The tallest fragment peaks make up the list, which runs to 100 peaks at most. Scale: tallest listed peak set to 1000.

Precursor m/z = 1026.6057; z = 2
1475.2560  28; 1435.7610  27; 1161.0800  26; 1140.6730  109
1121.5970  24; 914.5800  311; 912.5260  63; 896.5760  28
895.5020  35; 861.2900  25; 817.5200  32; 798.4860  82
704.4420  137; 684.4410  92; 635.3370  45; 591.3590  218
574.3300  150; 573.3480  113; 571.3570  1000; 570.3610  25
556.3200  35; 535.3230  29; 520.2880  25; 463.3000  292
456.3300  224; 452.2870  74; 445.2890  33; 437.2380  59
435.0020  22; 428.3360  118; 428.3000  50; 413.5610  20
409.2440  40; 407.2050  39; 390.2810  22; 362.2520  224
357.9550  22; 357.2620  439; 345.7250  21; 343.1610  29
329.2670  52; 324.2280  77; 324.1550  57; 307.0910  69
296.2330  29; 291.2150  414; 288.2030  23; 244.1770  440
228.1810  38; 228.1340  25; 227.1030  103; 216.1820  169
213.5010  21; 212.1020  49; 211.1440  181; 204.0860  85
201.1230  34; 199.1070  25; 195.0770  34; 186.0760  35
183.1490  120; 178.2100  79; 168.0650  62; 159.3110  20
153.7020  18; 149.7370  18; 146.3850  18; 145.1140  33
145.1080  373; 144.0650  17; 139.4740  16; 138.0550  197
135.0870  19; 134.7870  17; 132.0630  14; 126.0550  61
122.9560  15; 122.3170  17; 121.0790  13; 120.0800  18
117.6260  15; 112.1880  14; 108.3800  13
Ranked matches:
1. [iTRAQ4plex]-VLVDINNPEPLIQTAK[iTRAQ4plex], probability 90%
Formula: C87[13C]6H158N22[15N]2O27 | Calculated monoisotopic mass: 2051.1870 Da | Precursor mass error: +4.8 ppm | Explained intensity: 79% | Bonds covered: 14 of 15 | Source protein: T-complex protein 1 subunit epsilon (Cct5, P80316) | Location: 155-170 | Observed mass: 2051.197 Da | Order taken from the database: P8-E9
Labelled peaks: tag ion = 145.11; internal PL-CO = 183.15; internal PE-CO = 199.11; internal PL = 211.14; internal NP = 212.10; a_1 = 216.18; internal PE = 227.10; internal IN = 228.13; b_1 = 244.18; y_1 = 291.22; internal PEP = 324.16; internal PLI = 324.23; a_2 = 329.27; internal DIN = 343.16; b_2 = 357.26; y_2 = 362.25; a_3 = 428.34; internal PEPL = 437.24; y_3-H2O = 445.29; internal PLIQ = 452.29; b_3 = 456.33; y_3 = 463.30; b_4 = 571.36; y_4-H2O = 573.35; y_4-NH3 = 574.33; y_4 = 591.36; b_5 = 684.44; y_5 = 704.44; b_6 = 798.49; y_6 = 817.52; b_7-NH3 = 895.50; y_7-H2O = 896.58; b_7 = 912.53; y_7 = 914.58; b_9-NH3 = 1121.60; y_9 = 1140.67

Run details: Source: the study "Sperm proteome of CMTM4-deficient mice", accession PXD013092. Taxon: Mus musculus. Recorded for this sample: material: sperm; itraq mix: Cmtm4 knockout and wild type. The protease here was trypsin. The spectra were recorded on Q Exactive.